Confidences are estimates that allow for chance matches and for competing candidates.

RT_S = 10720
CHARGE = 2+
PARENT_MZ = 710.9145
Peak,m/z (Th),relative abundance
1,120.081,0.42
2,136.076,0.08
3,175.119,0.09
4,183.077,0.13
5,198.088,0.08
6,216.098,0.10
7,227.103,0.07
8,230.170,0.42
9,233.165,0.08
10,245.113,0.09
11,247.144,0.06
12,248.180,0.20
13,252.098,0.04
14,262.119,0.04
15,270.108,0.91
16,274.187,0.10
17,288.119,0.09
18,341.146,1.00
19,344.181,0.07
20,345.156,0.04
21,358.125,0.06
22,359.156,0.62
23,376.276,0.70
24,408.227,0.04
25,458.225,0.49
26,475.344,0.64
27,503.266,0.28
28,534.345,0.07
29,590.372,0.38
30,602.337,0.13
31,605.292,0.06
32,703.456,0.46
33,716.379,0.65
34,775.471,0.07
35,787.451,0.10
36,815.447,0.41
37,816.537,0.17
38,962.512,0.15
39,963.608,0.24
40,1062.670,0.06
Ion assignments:
376.276 → y1
475.344 → y2
590.372 → y3
703.456 → y4
816.537 → y5
963.608 → y6
1062.670 → y7
288.119 → b3
359.156 → b4
458.225 → b5
605.292 → b6
183.077 → b2-18
270.108 → b3-18
341.146 → b4-18
247.144 → internal VF
120.081 → imm F
230.170 → cleaved tag
Candidates:
1. (+42.01)-SASAVFILDVK(+229.16)	0.99
PTMs: acetylation on the N-terminus and a TMT 6/10/11-plex tag on K11
Elemental formula: C63[13C]4H110N13[15N]O19
Monoisotopic mass: 1419.8176 Da
Error: -2.2 ppm
Explained intensity: 69%
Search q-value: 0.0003
Protein: AP-1 complex subunit mu-2 (AP1M2, Q9Y6Q5)
Residues: 2-12
Species: Homo sapiens

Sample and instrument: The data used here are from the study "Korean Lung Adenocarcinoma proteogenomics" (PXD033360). The biological source of the sample is Homo sapiens. Sample details: material: lung tissue; clinical group: never-smoker lung adenocarcinoma without EGFR or ALK alteration; extract: tryptic peptides, high-pH reversed-phase fraction, global proteome; fraction: 21. Proteins were cut into peptides with trypsin. Mass spectrometer Q Exactive, fragmentation HCD.